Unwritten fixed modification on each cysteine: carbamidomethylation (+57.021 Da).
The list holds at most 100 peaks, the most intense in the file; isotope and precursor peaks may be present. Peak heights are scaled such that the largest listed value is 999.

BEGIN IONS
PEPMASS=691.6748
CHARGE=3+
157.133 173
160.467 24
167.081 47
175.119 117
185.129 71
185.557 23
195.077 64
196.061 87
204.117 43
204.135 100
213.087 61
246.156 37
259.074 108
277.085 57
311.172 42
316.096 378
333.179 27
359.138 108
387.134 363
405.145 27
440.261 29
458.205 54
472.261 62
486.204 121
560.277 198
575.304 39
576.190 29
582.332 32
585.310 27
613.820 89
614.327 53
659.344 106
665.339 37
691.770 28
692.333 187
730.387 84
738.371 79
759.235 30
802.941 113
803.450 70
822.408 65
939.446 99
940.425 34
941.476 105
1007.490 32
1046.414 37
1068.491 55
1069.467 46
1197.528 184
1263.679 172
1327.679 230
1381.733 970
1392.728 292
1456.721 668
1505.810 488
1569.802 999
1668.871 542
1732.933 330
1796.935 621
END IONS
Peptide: EM[Oxidation]GAVIETGPEGRPPM[Oxidation]TIR
Estimated confidence: confident, 99%
Other candidates: none
Chemical formula: C86H145N25O30S2
Calculated mass: 2072.0031 Da
Error: -0.2 ppm
Backbone bonds with an ion: 10 of 18
Ions assigned: 175.119 -> y1, 730.387 -> y6, 472.261 -> y8++, 585.310 -> y10++, 613.820 -> y11++, 1327.679 -> y12, 1456.721 -> y13, 1569.802 -> y14, 1668.871 -> y15, 1796.935 -> y17, 277.085 -> b2, 405.145 -> b4, 440.261 -> y8-CH4SO++, 1263.679 -> y12-CH4SO, 1392.728 -> y13-CH4SO, 1505.810 -> y14-CH4SO, 1732.933 -> y17-CH4SO, 213.087 -> b2-CH4SO, 259.074 -> b2-H2O, 316.096 -> b3-H2O, 387.134 -> b4-H2O, 486.204 -> b5-H2O, 614.327 -> y11++ iso1

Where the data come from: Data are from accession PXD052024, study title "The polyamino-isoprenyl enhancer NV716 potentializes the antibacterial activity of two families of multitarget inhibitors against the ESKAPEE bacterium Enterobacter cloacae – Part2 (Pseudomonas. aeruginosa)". The sample under study is from Pseudomonas aeruginosa BWHPSA046. Experimental condition: strain: PAO1; material: total cell lysate; extract: streptavidin enrichment of desthiobiotin-clicked proteins. The digest was prepared with trypsin. Instrument for these spectra: Q Exactive Plus. Note that fragments of known charge are reported as if singly charged.